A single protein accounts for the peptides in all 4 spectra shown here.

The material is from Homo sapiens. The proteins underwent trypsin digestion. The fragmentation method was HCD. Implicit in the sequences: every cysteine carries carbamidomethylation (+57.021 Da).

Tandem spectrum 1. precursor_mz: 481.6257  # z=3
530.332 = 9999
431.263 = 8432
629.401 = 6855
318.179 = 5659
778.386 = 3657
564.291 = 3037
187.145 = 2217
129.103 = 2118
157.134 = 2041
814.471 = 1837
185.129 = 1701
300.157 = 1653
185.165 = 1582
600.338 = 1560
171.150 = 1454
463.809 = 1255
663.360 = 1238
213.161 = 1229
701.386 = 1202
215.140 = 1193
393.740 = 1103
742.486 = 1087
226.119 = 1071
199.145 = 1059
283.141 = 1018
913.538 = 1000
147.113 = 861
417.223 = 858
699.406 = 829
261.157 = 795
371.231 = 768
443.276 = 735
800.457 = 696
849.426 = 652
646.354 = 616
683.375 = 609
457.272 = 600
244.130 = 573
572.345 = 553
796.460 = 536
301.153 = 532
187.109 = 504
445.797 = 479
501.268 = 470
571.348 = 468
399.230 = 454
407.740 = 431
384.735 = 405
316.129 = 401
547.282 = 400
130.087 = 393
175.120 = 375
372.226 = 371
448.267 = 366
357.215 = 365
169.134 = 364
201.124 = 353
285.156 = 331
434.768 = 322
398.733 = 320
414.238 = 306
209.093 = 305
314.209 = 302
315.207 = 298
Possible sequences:
#1 DKKEVTIVVLGNK: 99%
Fragment annotation:
mz,ion
129.103,y1-H2O
130.087,y1-NH3
147.113,y1
171.150,internal VV-CO
185.165,internal IV-CO
187.145,internal TI-CO
199.145,internal VV
201.124,internal VT
213.161,internal IV
215.140,internal TI
226.119,b2-H2O
244.130,b2
261.157,y2
285.156,internal LGN
301.153,y3-NH3
314.209,internal VTI
315.207,y6²⁺
318.179,y3
357.215,internal KEV
372.226,b3
398.733,b7-H2O²⁺
399.230,b7-NH3²⁺
407.740,b7²⁺
414.238,y4-NH3
431.263,y4
448.267,b8-H2O²⁺
457.272,b8²⁺
501.268,b4
530.332,y5
572.345,a5
600.338,b5
629.401,y6
683.375,b6-H2O
701.386,b6
742.486,y7
796.460,b7-H2O
814.471,b7
913.538,b8

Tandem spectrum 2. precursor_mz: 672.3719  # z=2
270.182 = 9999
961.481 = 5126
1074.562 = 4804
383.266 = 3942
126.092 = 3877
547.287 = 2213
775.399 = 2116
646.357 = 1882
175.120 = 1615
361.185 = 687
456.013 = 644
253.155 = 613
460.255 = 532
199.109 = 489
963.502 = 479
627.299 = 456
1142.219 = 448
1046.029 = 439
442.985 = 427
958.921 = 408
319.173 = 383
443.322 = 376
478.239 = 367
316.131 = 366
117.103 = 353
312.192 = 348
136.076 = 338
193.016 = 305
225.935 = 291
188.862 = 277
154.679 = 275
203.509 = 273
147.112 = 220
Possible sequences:
#1 [+42.0106]-VKLWEVSVADR: 99%
Fragment annotation:
mz,ion
175.120,y1
253.155,b2-NH3
270.182,b2
316.131,internal WE
361.185,y3
383.266,b3
460.255,y4
547.287,y5
646.357,y6
775.399,y7
961.481,y8
1074.562,y9

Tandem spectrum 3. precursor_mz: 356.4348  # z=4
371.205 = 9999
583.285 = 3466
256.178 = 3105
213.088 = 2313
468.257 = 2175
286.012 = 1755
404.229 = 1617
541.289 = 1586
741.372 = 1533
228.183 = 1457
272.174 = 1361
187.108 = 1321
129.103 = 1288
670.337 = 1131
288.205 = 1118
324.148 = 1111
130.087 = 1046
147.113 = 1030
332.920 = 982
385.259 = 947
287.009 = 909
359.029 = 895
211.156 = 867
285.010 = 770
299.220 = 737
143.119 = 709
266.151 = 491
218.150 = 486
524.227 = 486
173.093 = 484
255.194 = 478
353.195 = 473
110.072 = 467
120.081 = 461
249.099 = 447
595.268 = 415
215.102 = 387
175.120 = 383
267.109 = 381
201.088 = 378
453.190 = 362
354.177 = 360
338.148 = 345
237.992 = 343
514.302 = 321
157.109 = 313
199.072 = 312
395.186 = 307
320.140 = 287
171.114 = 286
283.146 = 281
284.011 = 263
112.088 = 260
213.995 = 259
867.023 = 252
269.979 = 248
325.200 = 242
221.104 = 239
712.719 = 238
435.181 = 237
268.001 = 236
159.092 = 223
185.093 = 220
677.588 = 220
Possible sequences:
#1 RVDPDVAQ[+0.9840]HWAK: 99%
Fragment annotation:
mz,ion
110.072,immonium H
112.088,immonium R-NH3
120.081,b2-NH3²⁺
129.103,y1-H2O
130.087,y1-NH3
143.119,internal VA-CO
147.113,y1
159.092,immonium W
171.114,internal VA
173.093,internal AQ[+0.9840]-CO
185.093,internal DP-CO
187.108,internal VD-CO
201.088,internal AQ[+0.9840]
213.088,internal DP
215.102,internal VD
218.150,y2
228.183,a2
256.178,b2
267.109,internal Q[+0.9840]H
324.148,internal HW
338.148,internal AQ[+0.9840]H
353.195,b3-H2O
354.177,b3-NH3
371.205,b3
395.186,internal HWA
404.229,y3
453.190,internal Q[+0.9840]HW
468.257,b4
524.227,internal AQ[+0.9840]HW
541.289,y4
583.285,b5
670.337,y5
741.372,y6

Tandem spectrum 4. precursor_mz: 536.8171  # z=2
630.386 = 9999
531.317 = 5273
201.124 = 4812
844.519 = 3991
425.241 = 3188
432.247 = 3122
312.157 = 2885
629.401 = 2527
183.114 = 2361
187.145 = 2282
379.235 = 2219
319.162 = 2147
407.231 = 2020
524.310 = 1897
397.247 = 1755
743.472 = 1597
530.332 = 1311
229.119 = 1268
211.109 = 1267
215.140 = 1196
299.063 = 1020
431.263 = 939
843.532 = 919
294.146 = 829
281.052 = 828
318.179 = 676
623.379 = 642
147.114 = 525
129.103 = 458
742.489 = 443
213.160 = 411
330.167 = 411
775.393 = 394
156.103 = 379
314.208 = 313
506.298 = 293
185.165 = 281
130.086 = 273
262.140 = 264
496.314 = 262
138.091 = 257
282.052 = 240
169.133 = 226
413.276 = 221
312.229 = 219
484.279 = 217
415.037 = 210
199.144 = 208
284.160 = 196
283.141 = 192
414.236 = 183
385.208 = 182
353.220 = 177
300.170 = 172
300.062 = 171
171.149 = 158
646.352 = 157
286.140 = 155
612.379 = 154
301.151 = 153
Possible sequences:
#1 EVTIVVLGN[+0.9840]K: 99%
Fragment annotation:
mz,ion
129.103,y1-H2O
130.086,y1-NH3
147.114,y1
171.149,internal VV-CO
185.165,internal IV-CO
187.145,internal TI-CO
199.144,internal VV
201.124,a2
211.109,b2-H2O
213.160,internal IV
215.140,internal TI
229.119,b2
262.140,y2
286.140,internal LGN[+0.9840]
301.151,y3-H2O
312.157,b3-H2O
312.229,internal IVV
314.208,internal VTI
319.162,y3
330.167,b3
385.208,internal VLGN[+0.9840]
413.276,internal VTIV
414.236,y4-H2O
425.241,b4-H2O
432.247,y4
524.310,b5-H2O
531.317,y5
623.379,b6-H2O
630.386,y6
743.472,y7
844.519,y8

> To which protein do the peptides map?
NF-kappa-B inhibitor-interacting Ras-like protein 2 (NKIRAS2, Q9NYR9).

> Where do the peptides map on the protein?
DKKEVTIVVLGNK (109-121), EVTIVVLGNK (112-121), RVDPDVAQHWAK (129-140), VKLWEVSVADR (144-154).

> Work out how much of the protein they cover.
The protein has 191 residues and they cover 36 of them (19%).